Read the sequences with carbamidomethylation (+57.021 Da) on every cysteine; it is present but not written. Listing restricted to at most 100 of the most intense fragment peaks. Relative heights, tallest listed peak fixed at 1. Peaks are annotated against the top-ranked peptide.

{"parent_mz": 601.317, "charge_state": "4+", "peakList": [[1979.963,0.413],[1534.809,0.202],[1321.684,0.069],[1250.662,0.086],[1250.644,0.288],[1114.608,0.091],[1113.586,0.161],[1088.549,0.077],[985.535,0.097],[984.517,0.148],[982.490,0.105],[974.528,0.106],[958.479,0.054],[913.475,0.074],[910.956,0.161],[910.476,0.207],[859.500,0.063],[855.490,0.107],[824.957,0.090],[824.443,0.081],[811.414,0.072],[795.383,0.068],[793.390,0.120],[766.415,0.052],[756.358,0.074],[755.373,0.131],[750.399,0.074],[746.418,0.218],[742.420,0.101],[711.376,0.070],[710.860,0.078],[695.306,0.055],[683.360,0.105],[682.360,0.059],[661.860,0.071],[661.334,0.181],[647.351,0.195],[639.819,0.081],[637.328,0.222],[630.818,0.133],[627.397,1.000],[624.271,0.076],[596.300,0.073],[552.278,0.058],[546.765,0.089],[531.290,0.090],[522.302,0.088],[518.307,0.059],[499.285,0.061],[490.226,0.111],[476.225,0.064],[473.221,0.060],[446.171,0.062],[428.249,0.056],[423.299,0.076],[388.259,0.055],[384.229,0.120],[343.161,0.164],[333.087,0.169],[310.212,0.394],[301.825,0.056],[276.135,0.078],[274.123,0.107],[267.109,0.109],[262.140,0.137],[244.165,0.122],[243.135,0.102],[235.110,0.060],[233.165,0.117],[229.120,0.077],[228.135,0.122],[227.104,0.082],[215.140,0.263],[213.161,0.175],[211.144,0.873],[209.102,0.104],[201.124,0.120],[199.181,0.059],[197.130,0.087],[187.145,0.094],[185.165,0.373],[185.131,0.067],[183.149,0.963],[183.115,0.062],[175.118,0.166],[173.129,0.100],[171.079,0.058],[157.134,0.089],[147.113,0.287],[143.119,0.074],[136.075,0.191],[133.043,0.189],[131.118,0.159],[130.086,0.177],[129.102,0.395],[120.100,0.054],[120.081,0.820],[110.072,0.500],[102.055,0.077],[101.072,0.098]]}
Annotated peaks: y1 147.113; y2 244.165; y5 627.397; y6 742.420; y7 855.490; y7(2+) 428.249; y9 1113.586; y10 1250.644; y11 1321.684; y11(2+) 661.334; y13 1534.809; y14(2+) 824.443; y16(2+) 910.476; y17 1979.963; b2 211.144; b3 310.212; b4 423.299; b7 755.373; b9 982.490; b18(3+) 682.360; y1-H2O 129.102; y1-NH3 130.086; a2 183.149; internal-LV-CO 185.165; internal-DL-CO 201.124; internal-AH 209.102; internal-LV 213.161; internal-EI-CO 215.140; internal-LN 228.135; internal-DL 229.120; internal-EI 243.135; internal-HE 267.109; internal-LC 274.123; internal-CGD 333.087; internal-DLN 343.161; internal-LCGD 446.171; E immonium 102.055; H immonium 110.072; C(cam) immonium 133.043
Possible identities:
  PLVLCGDLNVAHEEIDLRNPK, probability 99%
Modifications: only the fixed ones | Calculated mass: 2401.2424 Da | Bond coverage: 16 of 20 | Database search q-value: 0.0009 | From protein: DNA repair nuclease/redox regulator APEX1 (Apex1, P43138) | Residues: 203-223 | Species: Rattus norvegicus | Observed mass: 2401.239 Da

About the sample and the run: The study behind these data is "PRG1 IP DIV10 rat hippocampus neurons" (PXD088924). Source organism: Rattus norvegicus. The sample: material: primary hippocampal neurons, immunoprecipitate; time: 10 days in vitro. The protease used was trypsin. Acquisition was done on Q Exactive HF-X. Multiply charged fragments may be listed at their singly charged m/z, since the data were charge-deconvoluted.